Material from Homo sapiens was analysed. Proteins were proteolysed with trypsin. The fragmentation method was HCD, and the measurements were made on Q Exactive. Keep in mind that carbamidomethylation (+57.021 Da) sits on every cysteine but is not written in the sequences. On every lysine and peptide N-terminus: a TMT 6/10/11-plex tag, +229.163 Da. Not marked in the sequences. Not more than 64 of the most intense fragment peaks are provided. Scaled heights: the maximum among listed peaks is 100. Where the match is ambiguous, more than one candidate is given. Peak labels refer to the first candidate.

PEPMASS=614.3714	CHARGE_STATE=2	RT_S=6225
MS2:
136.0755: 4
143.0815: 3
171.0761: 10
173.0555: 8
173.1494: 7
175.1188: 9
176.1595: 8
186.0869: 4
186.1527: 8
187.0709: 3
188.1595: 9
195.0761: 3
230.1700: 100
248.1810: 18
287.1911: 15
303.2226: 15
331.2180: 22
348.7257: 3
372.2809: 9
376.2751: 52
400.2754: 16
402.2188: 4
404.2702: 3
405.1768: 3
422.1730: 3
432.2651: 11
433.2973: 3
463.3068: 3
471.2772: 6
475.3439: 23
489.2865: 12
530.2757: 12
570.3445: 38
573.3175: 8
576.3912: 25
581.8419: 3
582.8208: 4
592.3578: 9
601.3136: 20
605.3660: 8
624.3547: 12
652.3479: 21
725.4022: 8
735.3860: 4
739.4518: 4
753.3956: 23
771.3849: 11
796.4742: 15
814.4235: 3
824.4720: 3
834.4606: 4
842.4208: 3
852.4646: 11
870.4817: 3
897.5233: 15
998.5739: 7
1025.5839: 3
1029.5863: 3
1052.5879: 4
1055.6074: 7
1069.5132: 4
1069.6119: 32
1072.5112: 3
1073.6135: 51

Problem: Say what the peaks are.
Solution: 376.28 = y1 | 475.34 = y2 | 576.39 = y3 | 739.45 = y4 | 796.47 = y5 | 897.52 = y6 | 331.22 = b1 | 432.27 = b2 | 489.29 = b3 | 652.35 = b4 | 753.40 = b5 | 852.46 = b6 | 471.28 = b3-H2O | 735.39 = b5-H2O | 834.46 = b6-H2O | 303.22 = a1 | 404.27 = a2 | 624.35 = a4 | 725.40 = a5 | 824.47 = a6 | 605.37 = precursor-H2O^2 | 136.08 = Y immonium | 230.17 = whole tag

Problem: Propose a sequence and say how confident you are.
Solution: TTGYTVK
Assignment confidence: very strong

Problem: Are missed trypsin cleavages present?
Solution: Zero.

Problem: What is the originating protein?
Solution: Calcyclin-binding protein (CACYBP, Q9HB71), residues 68 to 74.